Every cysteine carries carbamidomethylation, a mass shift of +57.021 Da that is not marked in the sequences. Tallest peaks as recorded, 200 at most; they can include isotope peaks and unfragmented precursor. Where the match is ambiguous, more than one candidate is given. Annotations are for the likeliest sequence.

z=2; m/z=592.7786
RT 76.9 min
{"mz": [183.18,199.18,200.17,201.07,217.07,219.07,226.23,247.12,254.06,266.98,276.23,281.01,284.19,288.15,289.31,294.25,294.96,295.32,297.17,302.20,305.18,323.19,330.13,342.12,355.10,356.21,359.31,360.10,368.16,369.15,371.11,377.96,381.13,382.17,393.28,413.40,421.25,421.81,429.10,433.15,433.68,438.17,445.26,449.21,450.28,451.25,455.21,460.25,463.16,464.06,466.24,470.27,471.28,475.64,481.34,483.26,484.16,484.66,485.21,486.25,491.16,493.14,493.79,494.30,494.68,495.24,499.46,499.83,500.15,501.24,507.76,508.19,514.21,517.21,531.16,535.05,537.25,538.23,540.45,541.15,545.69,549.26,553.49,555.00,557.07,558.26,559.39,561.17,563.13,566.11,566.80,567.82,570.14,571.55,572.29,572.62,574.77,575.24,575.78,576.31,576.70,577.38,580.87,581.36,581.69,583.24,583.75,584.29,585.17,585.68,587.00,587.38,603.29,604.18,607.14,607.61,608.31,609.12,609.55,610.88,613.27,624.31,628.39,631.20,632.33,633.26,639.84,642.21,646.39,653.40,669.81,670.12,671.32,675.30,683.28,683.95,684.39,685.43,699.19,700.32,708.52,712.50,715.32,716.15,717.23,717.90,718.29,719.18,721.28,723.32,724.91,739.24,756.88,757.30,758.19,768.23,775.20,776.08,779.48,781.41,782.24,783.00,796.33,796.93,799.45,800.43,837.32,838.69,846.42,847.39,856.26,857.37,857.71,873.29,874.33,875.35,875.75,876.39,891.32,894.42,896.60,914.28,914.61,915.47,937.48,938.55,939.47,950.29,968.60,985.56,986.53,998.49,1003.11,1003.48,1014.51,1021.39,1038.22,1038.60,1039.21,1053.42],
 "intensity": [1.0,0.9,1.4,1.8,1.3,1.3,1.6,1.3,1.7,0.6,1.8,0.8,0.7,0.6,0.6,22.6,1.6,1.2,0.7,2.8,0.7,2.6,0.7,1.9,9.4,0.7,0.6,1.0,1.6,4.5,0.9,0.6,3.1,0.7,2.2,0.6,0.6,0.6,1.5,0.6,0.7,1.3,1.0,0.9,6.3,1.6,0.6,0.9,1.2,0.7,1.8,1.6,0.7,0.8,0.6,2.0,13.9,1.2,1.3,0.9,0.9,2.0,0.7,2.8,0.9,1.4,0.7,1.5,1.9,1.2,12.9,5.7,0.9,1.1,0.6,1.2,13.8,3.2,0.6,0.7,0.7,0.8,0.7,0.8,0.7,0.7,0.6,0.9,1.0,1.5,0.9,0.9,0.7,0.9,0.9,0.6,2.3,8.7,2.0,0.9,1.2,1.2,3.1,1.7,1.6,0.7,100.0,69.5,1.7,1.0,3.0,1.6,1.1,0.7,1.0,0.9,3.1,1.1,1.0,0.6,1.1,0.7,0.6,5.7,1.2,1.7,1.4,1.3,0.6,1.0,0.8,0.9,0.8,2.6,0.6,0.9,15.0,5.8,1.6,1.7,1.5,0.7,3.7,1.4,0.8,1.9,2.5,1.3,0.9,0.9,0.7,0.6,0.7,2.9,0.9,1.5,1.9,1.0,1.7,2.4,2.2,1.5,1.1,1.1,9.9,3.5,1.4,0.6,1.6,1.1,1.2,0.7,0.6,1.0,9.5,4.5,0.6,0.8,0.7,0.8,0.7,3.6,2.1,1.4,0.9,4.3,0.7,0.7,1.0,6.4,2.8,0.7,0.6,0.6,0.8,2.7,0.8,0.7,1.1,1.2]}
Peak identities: 294.25 = y2 +FK | 393.28 = y3 +V | 450.28 = y4 +G | 537.25 = y5 +S | 684.39 = y6 +F | 799.45 = y7 +D | 985.56 = y9 +AD | 781.41 = y7-H2O | 369.15 = b4-NH3 | 484.16 = b5-NH3 | 631.20 = b6-NH3 | 718.29 = b7-NH3 | 874.33 = b9-NH3 | 1021.39 = b10-NH3 | 583.75 = precursor-H2O^2+ | 451.25 = y4 13C | 538.23 = y5 13C | 632.33 = b6-NH3 13C | 685.43 = y6 13C | 719.18 = b7-NH3 13C | 800.43 = y7 13C | 875.35 = b9-NH3 13C | 986.53 = y9 13C
Proposed sequence: QAADDFSGVFK
ID confidence: almost certain, 99%
Runners-up: nothing close
Modified residues: none; Calculated mass: 1183.5510 Da; Share of listed intensity explained: 44%; Protein: Uncharacterized protein (AB1Y20_015497, A0AB34JXC7); Location: 12-22; Protein's organism: Prymnesium parvum

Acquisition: Species: Prymnesium parvum. Sample conditions: strain: 12B1; material: lyophilized cell pellet; extract: tryptic peptides (urea/SDS lysate). Proteolysis: trypsin. The instrument was Orbitrap Fusion, and the fragmentation method was CID. Expect fragment mass errors of up to 0.5 m/z.